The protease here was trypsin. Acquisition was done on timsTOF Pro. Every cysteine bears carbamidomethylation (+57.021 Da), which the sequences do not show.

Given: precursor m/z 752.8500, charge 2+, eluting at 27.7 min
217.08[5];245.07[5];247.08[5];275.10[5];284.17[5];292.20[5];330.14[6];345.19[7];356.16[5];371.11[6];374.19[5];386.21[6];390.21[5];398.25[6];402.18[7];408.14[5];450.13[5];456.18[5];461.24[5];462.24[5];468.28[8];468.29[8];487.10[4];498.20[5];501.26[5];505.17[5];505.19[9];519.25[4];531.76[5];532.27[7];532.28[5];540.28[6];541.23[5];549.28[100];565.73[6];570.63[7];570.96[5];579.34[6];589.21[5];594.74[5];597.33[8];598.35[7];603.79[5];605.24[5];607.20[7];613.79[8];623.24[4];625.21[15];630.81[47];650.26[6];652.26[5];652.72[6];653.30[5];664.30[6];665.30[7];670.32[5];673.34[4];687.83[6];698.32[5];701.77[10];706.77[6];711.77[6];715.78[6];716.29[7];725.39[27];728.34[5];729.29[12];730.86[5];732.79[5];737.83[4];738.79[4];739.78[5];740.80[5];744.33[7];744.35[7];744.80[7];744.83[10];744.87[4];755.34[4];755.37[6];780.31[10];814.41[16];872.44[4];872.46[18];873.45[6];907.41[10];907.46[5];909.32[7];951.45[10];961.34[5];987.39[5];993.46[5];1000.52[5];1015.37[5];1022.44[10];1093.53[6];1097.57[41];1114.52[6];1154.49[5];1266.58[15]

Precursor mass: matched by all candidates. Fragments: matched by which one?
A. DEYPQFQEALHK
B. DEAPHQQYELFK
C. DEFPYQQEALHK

Answer: A (DEYPQFQEALHK). Per candidate, the matched b and y ions number 13 for A, 2 for B and 8 for C.

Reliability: 99%
Identified fragments: 284.17 (y2), 468.29 (y4), 597.33 (y5), 725.39 (y6), 872.46 (y7), 1000.52 (y8), 1097.57 (y9), 549.28 (y9++), 630.81 (y10++), 245.07 (b2), 408.14 (b3), 505.19 (b4), 780.31 (b6), 540.28 (y9-H2O++), 217.08 (a2), 744.35 (precursor-NH3++)